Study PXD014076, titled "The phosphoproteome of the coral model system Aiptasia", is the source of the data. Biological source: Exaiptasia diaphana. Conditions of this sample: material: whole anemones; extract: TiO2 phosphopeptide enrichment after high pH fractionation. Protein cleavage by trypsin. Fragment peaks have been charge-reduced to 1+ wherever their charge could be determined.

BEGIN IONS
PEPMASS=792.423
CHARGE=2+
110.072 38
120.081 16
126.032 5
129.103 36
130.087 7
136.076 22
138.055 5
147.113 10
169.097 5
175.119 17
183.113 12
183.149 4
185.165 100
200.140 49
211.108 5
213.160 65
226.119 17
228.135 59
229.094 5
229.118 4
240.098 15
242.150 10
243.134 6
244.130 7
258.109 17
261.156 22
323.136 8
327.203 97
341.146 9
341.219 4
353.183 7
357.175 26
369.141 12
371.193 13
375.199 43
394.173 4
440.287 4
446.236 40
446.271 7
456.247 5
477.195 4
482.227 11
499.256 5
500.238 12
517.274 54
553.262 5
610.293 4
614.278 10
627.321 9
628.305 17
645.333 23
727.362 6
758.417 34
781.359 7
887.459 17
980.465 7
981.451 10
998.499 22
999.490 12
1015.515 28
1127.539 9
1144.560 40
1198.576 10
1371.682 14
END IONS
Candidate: VINLEQELQAANNK
Match probability: 0.99
Elemental formula: C67H114N20O24; Calculated mass: 1582.8315 Da; Explained intensity: 77%; Bond coverage: 12 of 13; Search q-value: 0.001; Protein match: Uncharacterized protein (A0A913WWD4); Residues the ladder does not order: V1-I2
Peak annotations:
147.113	y1
261.156	y2
375.199	y3
446.236	y4
517.274	y5
645.333	y6
758.417	y7
887.459	y8
1015.515	y9
1144.560	y10
1371.682	y12
213.160	b2
327.203	b3
440.287	b4
129.103	y1-18
130.087	y1-17
244.130	y2-17
628.305	y6-17
998.499	y9-17
499.256	y9-18(2+)
1127.539	y10-17
185.165	a2
200.140	int IN-28
228.135	int IN
229.094	int NN
240.098	int EQ-18
242.150	int LQ
243.134	int LE
258.109	int EQ
341.219	int INL
353.183	int LEQ-18
357.175	int NLE
371.193	int LEQ
500.238	int LEQE
999.490	y9-17 13C